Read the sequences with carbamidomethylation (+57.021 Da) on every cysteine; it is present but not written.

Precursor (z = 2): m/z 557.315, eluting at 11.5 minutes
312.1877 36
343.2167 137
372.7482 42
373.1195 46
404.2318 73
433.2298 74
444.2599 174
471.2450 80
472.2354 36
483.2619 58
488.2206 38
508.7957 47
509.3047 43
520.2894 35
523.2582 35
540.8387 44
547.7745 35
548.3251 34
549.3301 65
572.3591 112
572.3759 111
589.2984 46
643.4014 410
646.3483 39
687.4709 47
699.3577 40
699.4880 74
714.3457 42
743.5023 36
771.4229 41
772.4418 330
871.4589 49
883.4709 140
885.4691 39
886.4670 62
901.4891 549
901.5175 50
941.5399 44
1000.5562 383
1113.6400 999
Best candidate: IVEEAKTPAR
Est. probability: 99%
Other candidates: n/a
Theoretical neutral mass: 1112.6190 Da | Bond coverage: 7 of 9 | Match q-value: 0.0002
Peak labels: y3+ at 343.2167; y4+ at 444.2599; y5+ at 572.3591; y6+ at 643.4014; y7+ at 772.4418; y8+ at 901.4891; y9+ at 1000.5562; b4+ at 471.2450; b7+ at 771.4229; y8-H2O+ at 883.4709; precursor-H2O++ at 548.3251; precursor+ at 1113.6400

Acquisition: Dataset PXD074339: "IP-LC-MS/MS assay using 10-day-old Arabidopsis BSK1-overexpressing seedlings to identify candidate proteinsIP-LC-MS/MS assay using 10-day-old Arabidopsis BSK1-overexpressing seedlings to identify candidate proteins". Organism: Arabidopsis thaliana. Sample details: material: seedlings; time: 10 days; extract: anti-GFP immunoprecipitation. The digest was prepared with trypsin. Fragmentation was carried out by CID, with timsTOF Pro as the instrument.